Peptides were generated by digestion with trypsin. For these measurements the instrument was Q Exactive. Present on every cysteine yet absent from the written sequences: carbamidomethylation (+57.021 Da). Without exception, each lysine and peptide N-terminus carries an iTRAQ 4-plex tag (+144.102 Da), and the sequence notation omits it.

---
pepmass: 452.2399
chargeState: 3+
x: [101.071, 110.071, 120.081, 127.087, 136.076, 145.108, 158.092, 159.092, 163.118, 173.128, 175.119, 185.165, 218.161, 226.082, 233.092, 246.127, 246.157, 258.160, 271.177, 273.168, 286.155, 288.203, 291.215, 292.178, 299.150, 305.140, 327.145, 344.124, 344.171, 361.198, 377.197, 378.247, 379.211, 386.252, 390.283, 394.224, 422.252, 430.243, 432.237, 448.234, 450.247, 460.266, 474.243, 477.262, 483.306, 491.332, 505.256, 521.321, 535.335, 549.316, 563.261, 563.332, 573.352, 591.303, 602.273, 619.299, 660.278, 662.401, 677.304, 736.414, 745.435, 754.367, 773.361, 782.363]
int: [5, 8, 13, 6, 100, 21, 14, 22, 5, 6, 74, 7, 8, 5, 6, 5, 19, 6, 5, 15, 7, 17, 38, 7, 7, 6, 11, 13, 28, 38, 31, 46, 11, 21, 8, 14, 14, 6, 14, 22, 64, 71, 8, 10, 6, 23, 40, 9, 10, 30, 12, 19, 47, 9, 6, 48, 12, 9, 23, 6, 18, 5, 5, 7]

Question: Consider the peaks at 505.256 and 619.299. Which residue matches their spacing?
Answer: The gap is 114.043, which matches asparagine (N), residue mass 114.043.

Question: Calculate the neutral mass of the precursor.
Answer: Computed: 1353.698 Da. Method: (m/z − 1.00728) × 3.

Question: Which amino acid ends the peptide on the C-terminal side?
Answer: R = arginine.

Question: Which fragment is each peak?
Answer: 136.076 -> immonium Y, 175.119 -> y1, 460.266 -> y3, 619.299 -> b4, 573.352 -> y4, 505.256 -> b3, 361.198 -> y2, 377.197 -> b2, 344.171 -> y2-NH3, 159.092 -> immonium W, 145.108 -> cleaved tag, 246.157 -> b1, 158.092 -> y1-NH3, 477.262 -> a3, 591.303 -> a4, 218.161 -> a1, 782.363 -> b5, 286.155 -> int(VW), 602.273 -> b4-NH3, 258.160 -> int(VW-CO), 736.414 -> y5, 101.071 -> immonium Q, 754.367 -> a5

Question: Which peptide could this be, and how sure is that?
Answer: {"TMQNYLVWR": "secure"}

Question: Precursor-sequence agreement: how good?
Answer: The calculated m/z is 452.2401, so the error is -0.5 ppm.

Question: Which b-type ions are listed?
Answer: b1, b2, b3, b4 and b5.

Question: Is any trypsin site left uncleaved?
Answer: No, none.